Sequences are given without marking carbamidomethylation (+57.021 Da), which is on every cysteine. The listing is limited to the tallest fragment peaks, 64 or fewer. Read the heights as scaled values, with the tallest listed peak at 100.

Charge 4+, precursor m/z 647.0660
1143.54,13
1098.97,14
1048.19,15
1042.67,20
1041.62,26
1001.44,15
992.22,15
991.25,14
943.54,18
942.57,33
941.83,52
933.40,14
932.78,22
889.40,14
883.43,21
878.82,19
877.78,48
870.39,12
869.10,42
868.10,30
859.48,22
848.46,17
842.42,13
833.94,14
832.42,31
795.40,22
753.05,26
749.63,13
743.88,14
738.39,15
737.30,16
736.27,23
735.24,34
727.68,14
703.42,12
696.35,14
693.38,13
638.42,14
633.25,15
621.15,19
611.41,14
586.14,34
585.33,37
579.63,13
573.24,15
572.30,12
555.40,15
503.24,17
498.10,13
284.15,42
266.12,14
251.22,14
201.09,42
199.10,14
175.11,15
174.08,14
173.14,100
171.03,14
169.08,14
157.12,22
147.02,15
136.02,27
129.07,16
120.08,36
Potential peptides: {"SLSTTNVFACSDRPTVIYSSNHK as its M+1 isotope": "60%", "SLSTTNVFACSDRPTVIYSSN[+0.9840]HK": "10%", "SLSTTN[+0.9840]VFACSDRPTVIYSSNHK": "5%", "SLSTTNVFACSDR[+0.9840]PTVIYSSNHK": "5%", "something else": "20%"}
Precursor neutral mass: 2584.235 Da (M+1 peak)
Annotation, assuming the first:
1143.54,13 "?"
1098.97,14 "y19++"
1048.19,15 "y18++"
1042.67,20 "?"
1041.62,26 "b19-H2O++"
1001.44,15 "?"
992.22,15 "?"
991.25,14 "y17++"
943.54,18 "?"
942.57,33 "?"
941.83,52 "y16++"
933.40,14 "?"
932.78,22 "?"
889.40,14 "?"
883.43,21 "?"
878.82,19 "?"
877.78,48 "?"
870.39,12 "?"
869.10,42 "b16++"
868.10,30 "y15++"
859.48,22 "?"
848.46,17 "y7"
842.42,13 "?"
833.94,14 "?"
832.42,31 "y14++"
795.40,22 "?"
753.05,26 "?"
749.63,13 "?"
743.88,14 "?"
738.39,15 "?"
737.30,16 "?"
736.27,23 "?"
735.24,34 "y6"
727.68,14 "?"
703.42,12 "b7"
696.35,14 "?"
693.38,13 "?"
638.42,14 "?"
633.25,15 "?"
621.15,19 "?"
611.41,14 "?"
586.14,34 "?"
585.33,37 "?"
579.63,13 "?"
573.24,15 "?"
572.30,12 "y5"
555.40,15 "y14+++ or y5-NH3"
503.24,17 "?"
498.10,13 "?"
284.15,42 "y2"
266.12,14 "y2-H2O"
251.22,14 "?"
201.09,42 "b2"
199.10,14 "?"
175.11,15 "?"
174.08,14 "?"
173.14,100 "a2"
171.03,14 "?"
169.08,14 "?"
157.12,22 "?"
147.02,15 "y1"
136.02,27 "imm Y"
129.07,16 "y1-H2O"
120.08,36 "imm F"

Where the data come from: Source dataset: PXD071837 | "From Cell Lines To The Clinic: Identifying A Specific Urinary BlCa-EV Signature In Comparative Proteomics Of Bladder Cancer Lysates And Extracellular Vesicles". The origin of the sample is Homo sapiens. Peptides were generated by digestion with trypsin. Instrument and fragmentation method: Orbitrap Eclipse, HCD. Fragment tolerance: 0.5 m/z.